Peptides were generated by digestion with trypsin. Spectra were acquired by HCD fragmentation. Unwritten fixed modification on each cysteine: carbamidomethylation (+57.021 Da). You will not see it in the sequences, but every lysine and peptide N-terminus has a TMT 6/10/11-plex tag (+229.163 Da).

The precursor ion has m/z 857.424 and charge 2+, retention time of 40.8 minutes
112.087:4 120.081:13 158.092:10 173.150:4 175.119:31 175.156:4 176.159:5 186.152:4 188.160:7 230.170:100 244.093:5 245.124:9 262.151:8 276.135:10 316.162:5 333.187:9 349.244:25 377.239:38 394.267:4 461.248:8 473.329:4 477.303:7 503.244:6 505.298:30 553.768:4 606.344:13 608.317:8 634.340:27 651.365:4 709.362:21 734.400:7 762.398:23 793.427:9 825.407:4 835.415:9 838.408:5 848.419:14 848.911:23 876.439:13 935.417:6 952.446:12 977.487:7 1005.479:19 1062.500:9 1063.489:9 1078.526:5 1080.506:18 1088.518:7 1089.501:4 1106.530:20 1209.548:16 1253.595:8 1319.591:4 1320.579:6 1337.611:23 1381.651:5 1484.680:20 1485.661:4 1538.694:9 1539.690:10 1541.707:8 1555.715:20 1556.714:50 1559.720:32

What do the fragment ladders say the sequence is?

The uncharged mass of the precursor at m/z 857.424 (2+) is 1712.833 Da.

The y series goes from the C-terminus, and its starting value is water plus a proton (19.018):
y1 175.119: +156.101 = R
y2 262.151: +87.032 = S
y3 333.187: +71.036 = A
y4 461.248: +128.061 = Q
y5 608.317: +147.069 = F
y6 709.362: +101.045 = T
y7 838.408: +129.046 = E
y8 952.446: +114.038 = N
y9 1080.506: +128.060 = Q
y10 1209.548: +129.042 = E
y11 1337.611: +128.063 = Q
MH+ minus the last y ion: 376.23 = F with the terminal +229.16

b series, N-terminal end first, starting from the mass of a proton (1.007):
b1 377.239: +376.232 = F with the terminal +229.16
b2 505.298: +128.059 = Q
b3 634.340: +129.042 = E
b4 762.398: +128.058 = Q
b5 876.439: +114.041 = N
b6 1005.479: +129.040 = E
b7 1106.530: +101.051 = T
b8 1253.595: +147.065 = F
b9 1381.651: +128.056 = Q
MH+ - H2O - last b ion: 314.18 = residues left unassigned

Result: FQEQNETFQASR, 1712.832 Da (calculated).

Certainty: confident, 99%
Fragment ions:
| m/z | ion |
|---|---|
| 112.087 | imm R-NH3 |
| 120.081 | imm F |
| 158.092 | y1-NH3 |
| 175.119 | y1 |
| 230.170 | cleaved tag |
| 244.093 | internal-NE |
| 245.124 | y2-NH3 |
| 262.151 | y2 |
| 276.135 | internal-FQ |
| 316.162 | y3-NH3 |
| 333.187 | y3 |
| 349.244 | a1 |
| 377.239 | b1 |
| 461.248 | y4 |
| 477.303 | a2 |
| 505.298 | b2 |
| 606.344 | a3 |
| 608.317 | y5 |
| 634.340 | b3 |
| 709.362 | y6 |
| 734.400 | a4 |
| 762.398 | b4 |
| 838.408 | y7 |
| 848.419 | precursor-H2O 2+ |
| 848.911 | precursor-NH3 2+ |
| 876.439 | b5 |
| 935.417 | y8-NH3 |
| 952.446 | y8 |
| 977.487 | a6 |
| 1005.479 | b6 |
| 1062.500 | y9-H2O |
| 1063.489 | y9-NH3 |
| 1080.506 | y9 |
| 1088.518 | b7-H2O |
| 1089.501 | b7-NH3 |
| 1106.530 | b7 |
| 1209.548 | y10 |
| 1253.595 | b8 |
| 1319.591 | y11-H2O |
| 1320.579 | y11-NH3 |
| 1337.611 | y11 |
| 1381.651 | b9 |